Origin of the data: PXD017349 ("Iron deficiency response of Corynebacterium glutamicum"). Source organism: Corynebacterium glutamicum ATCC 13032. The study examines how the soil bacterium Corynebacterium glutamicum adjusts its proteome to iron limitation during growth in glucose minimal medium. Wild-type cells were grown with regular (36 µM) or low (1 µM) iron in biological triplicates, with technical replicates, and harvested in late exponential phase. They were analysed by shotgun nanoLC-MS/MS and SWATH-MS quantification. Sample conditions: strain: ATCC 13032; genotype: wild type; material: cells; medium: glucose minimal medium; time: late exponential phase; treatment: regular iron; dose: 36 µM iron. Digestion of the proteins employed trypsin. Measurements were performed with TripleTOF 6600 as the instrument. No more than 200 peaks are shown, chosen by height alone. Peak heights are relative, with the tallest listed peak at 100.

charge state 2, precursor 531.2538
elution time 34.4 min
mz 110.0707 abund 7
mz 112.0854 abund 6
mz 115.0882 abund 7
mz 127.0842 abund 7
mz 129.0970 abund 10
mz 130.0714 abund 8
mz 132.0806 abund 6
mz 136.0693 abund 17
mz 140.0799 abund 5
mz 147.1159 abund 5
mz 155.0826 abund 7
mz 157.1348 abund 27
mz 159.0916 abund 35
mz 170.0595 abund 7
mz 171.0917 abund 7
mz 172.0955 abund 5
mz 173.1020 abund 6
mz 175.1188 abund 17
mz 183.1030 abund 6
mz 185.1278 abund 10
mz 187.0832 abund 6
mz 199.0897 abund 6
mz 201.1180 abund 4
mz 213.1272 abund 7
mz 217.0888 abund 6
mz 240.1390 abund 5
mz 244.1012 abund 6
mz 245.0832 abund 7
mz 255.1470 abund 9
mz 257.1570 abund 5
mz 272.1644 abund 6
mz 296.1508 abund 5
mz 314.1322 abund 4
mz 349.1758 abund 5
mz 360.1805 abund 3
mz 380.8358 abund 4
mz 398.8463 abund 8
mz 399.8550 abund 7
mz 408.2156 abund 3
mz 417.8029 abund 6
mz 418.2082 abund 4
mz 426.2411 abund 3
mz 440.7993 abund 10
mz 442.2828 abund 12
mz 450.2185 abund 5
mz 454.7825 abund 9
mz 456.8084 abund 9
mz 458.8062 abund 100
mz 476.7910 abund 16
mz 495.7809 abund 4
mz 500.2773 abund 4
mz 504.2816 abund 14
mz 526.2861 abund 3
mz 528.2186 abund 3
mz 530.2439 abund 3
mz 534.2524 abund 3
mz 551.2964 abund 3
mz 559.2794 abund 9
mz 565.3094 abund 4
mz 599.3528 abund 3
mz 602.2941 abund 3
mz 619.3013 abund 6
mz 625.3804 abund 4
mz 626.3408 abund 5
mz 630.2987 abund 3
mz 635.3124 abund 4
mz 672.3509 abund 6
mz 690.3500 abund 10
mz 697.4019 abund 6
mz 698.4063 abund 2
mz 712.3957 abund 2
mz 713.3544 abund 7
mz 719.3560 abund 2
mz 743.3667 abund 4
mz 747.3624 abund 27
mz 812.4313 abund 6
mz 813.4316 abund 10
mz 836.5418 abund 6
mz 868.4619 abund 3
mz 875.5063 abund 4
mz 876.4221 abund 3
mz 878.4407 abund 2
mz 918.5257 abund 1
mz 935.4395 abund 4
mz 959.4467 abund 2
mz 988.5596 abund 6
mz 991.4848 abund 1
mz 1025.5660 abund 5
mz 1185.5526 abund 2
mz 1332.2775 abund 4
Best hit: AGWGADESLR
Est. probability: 0.99
Modifications: none | Error: -0.7 ppm | Matched intensity: 17% | Bonds covered: 5 of 9 | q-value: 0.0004 | Protein: Peptidoglycan recognition protein family domain-containing protein (Cgl2889, Q8NLQ0) | Measured neutral mass: 1060.493 Da
Annotation: imm(R-NH3) = 112.0854 | imm(W) = 159.0916 | y1 = 175.1188 | y4 = 504.2816 | y5 = 619.3013 | y6 = 690.3500 | y7 = 747.3624